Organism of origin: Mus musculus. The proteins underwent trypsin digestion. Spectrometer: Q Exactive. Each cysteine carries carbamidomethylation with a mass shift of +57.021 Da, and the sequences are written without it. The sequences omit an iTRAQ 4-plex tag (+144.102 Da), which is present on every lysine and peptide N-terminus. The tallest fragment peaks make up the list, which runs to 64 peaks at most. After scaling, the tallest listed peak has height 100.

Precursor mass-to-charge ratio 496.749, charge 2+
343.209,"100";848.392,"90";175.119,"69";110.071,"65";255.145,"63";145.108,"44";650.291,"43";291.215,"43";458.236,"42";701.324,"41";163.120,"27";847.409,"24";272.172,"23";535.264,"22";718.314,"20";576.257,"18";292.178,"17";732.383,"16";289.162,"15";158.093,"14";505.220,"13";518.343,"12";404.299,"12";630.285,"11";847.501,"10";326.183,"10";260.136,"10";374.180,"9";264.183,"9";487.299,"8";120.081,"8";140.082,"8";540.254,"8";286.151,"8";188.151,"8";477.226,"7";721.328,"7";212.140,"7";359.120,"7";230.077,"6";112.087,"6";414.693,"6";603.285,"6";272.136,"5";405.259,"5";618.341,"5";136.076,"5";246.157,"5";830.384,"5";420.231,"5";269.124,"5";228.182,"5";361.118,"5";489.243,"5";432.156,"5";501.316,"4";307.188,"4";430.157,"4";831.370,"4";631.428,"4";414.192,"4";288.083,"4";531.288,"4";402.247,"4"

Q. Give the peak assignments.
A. 175.119 is y1, 272.172 is y2, 343.209 is y3, 458.236 is y4, 630.285 is y6, 701.324 is y7, 292.178 is b1, 535.264 is b4, 650.291 is b5, 721.328 is b6, 158.093 is y1-NH3, 255.145 is y2-NH3, 326.183 is y3-NH3, 264.183 is a1, 288.083 is int(GDD), 359.120 is int(AGDD), 112.087 is immonium R-NH3, 120.081 is immonium F, 145.108 is tag ion

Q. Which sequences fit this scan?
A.
- FAGDDAPR, very high

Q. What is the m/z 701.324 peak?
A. m/z 701.324 is identified as y7, representing the last 7 residues (AGDDAPR), charge 1+.